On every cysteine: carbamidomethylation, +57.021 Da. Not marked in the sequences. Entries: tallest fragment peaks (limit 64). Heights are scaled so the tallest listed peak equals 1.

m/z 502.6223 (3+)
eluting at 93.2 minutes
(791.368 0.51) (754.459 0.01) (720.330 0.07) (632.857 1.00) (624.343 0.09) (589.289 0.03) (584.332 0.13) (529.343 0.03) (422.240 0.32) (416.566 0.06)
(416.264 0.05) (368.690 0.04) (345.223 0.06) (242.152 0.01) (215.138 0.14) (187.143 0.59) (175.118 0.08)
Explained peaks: 175.118 [y1 +R], 416.264 [y3 +LQ], 529.343 [y4 +I], 754.459 [y6 +PQ], 584.332 [y9++ +QRE], 632.857 [y10++ +P], 422.240 [y10+++], 242.152 [b3 +AGL], 624.343 [y10-NH3++]
Best candidate: AGLPQREPQILQR 0.99
PTMs: none; Elemental formula: C65H112N22O19; Precursor mass error: -1.6 ppm; Backbone bonds with an ion: 6 of 12; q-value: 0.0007; From protein: Isoleucine--tRNA ligase (ileS, Q88Q92); Protein positions: 19-31; Species: Pseudomonas putida; Measured neutral mass: 1504.845 Da; Residues whose order the peaks leave open: A1-L3, Q5-E7, P8-Q9, L11-Q12

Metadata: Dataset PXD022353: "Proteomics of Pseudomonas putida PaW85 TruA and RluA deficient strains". Sampled organism(s): Pseudomonas putida KT2440. Sample details: strain: PaW85 (KT2440 isogenic); material: whole cells; genotype: rluA deletion; medium: M9 glucose + casamino acids; time: mid-log phase. Digest: trypsin. Spectra were acquired on LTQ Orbitrap XL.